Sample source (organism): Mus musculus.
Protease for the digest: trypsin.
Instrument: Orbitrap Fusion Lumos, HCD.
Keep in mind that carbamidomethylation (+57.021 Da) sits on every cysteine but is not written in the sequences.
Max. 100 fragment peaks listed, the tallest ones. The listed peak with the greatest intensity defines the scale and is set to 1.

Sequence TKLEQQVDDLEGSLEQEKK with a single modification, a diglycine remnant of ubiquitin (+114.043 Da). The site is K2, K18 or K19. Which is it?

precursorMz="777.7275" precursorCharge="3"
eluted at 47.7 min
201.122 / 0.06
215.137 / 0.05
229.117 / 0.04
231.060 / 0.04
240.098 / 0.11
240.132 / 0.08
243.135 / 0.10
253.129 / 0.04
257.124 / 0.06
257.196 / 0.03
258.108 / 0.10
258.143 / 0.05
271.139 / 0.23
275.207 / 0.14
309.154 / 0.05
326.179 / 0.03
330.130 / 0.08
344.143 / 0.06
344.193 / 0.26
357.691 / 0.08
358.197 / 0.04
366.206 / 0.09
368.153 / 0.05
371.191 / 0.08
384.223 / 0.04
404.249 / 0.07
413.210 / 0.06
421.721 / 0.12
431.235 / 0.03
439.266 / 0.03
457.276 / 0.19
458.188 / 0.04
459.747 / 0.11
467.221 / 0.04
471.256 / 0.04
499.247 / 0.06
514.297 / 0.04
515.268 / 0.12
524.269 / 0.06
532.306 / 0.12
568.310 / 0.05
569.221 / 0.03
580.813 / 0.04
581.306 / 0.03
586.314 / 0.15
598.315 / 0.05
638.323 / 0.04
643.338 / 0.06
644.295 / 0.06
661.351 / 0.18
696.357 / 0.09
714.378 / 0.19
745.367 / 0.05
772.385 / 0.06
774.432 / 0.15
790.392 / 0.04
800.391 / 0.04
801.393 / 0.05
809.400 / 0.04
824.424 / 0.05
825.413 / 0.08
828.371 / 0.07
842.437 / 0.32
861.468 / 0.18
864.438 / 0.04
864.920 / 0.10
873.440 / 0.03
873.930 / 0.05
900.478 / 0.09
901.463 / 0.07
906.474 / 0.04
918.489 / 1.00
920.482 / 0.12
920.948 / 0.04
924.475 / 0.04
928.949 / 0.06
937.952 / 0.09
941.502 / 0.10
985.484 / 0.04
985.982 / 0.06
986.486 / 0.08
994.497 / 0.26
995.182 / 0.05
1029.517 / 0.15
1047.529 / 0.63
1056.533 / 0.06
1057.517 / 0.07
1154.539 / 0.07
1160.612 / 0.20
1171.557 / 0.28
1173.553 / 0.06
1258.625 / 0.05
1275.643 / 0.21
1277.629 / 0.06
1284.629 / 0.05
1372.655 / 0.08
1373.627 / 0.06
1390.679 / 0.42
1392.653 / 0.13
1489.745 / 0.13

The modification resides on K2; written in full, TK(+114.04)LEQQVDDLEGSLEQEKK. The ions y8 at 918.489, y9 at 1047.529 and y12 at 1390.679 fit K2 and not K18. Supporting ion data: y8 at 918.489, y9 at 1047.529 and y12 at 1390.679. Fit: K2, not K19.

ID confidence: near certain, 99%
Peak assignments: 275.207 = y2, 404.249 = y3, 532.306 = y4, 661.351 = y5, 774.432 = y6, 861.468 = y7, 431.235 = y7^2+, 918.489 = y8, 459.747 = y8^2+, 1047.529 = y9, 524.269 = y9^2+, 1160.612 = y10, 580.813 = y10^2+, 1275.643 = y11, 638.323 = y11^2+, 1390.679 = y12, 1489.745 = y13, 745.367 = y13^2+, 809.400 = y14^2+, 873.440 = y15^2+, 937.952 = y16^2+, 994.497 = y17^2+, 344.193 = b2, 457.276 = b3, 586.314 = b4, 714.378 = b5, 357.691 = b5^2+, 842.437 = b6, 421.721 = b6^2+, 941.502 = b7, 471.256 = b7^2+, 1056.533 = b8, 1171.557 = b9, 1284.629 = b10, 257.196 = y2-H2O, 514.297 = y4-H2O, 258.143 = y4-NH3^2+, 643.338 = y5-H2O, 900.478 = y8-H2O, 901.463 = y8-NH3, 1029.517 = y9-H2O, 515.268 = y9-H2O^2+, 1258.625 = y11-NH3, 1372.655 = y12-H2O, 1373.627 = y12-NH3, 800.391 = y14-H2O^2+, 864.920 = y15-NH3^2+, 928.949 = y16-H2O^2+, 985.484 = y17-H2O^2+, 985.982 = y17-NH3^2+, 326.179 = b2-H2O, 439.266 = b3-H2O, 568.310 = b4-H2O, 824.424 = b6-H2O, 825.413 = b6-NH3, 413.210 = b6-NH3^2+, 924.475 = b7-NH3, 1154.539 = b9-NH3, 201.122 = int SL, 215.137 = int LE-CO, 229.117 = int DL, 231.060 = int DD, 240.098 = int EQ-H2O, 243.135 = int LE, 257.124 = int QQ, 258.108 = int EQ, 330.130 = int VDD, 344.143 = int DDL, 371.191 = int LEQ, 458.188 = int QVDD, 499.247 = int LEQQ, 986.486 = y17-NH3^2+ 13C